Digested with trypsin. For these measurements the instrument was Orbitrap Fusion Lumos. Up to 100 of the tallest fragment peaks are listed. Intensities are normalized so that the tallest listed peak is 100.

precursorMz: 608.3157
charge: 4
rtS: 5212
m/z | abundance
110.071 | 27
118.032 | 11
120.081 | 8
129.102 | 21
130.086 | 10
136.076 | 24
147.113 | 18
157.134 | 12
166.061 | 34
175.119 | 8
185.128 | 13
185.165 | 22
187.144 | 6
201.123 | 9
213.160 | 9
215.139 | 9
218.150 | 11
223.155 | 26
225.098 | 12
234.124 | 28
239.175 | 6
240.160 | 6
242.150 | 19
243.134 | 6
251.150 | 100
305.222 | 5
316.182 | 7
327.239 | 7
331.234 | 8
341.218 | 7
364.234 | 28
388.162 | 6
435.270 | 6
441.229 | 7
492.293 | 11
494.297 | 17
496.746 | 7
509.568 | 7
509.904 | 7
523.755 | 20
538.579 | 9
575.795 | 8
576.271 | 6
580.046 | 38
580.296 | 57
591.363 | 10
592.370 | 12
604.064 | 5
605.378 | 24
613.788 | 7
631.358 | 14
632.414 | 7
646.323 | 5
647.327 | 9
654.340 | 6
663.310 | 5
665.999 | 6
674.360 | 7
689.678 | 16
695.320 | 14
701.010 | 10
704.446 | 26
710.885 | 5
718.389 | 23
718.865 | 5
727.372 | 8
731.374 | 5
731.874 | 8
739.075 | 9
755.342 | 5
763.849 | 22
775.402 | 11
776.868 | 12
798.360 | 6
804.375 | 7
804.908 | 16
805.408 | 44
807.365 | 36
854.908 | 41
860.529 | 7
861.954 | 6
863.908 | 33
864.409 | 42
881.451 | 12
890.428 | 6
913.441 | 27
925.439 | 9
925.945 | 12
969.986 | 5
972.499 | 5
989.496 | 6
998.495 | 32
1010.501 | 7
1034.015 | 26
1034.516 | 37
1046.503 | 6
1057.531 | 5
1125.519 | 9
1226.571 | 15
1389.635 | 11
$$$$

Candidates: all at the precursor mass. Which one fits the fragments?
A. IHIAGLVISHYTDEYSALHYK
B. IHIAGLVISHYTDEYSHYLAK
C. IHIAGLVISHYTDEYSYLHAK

Candidate B: IHIAGLVISHYTDEYSHYLAK.

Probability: 0.99
Ions assigned:
110.071 imm H
129.102 y1-H2O
130.086 y1-NH3
136.076 imm Y
147.113 y1
157.134 int IA-CO
185.128 int IA
185.165 int LV-CO
201.123 y2-NH3
213.160 int LV
218.150 y2
223.155 a2
225.098 int SH
242.150 int IAG
251.150 b2
316.182 y5^2+
331.234 y3
341.218 int AGLV
364.234 b3
388.162 int SHY
435.270 b4
441.229 y7^2+
492.293 b5
494.297 y4
496.746 y8-H2O^2+
509.568 y12^3+
509.904 y12^3+ isotope
538.579 y13^3+
576.271 y14^3+
580.046 y20^4+
580.296 y20^4+ isotope
604.064 precursor-NH3^4+
605.378 b6
613.788 y10^2+
631.358 y5
646.323 b17^3+
665.999 y17^3+
689.678 y18^3+
695.320 y11^2+
704.446 b7
710.885 b13^2+
718.389 y6
727.372 y19^3+
755.342 y12-NH3^2+
763.849 y12^2+
775.402 b14^2+
798.360 y13-H2O^2+
807.365 y13^2+
854.908 y14-H2O^2+
863.908 y14^2+
864.409 y14^2+ isotope
881.451 y7
913.441 y15^2+
969.986 y16^2+
989.496 y17-H2O^2+
998.495 y17^2+
1010.501 y8
1034.015 y18^2+
1034.516 y18^2+ isotope
1125.519 y9
1226.571 y10
1389.635 y11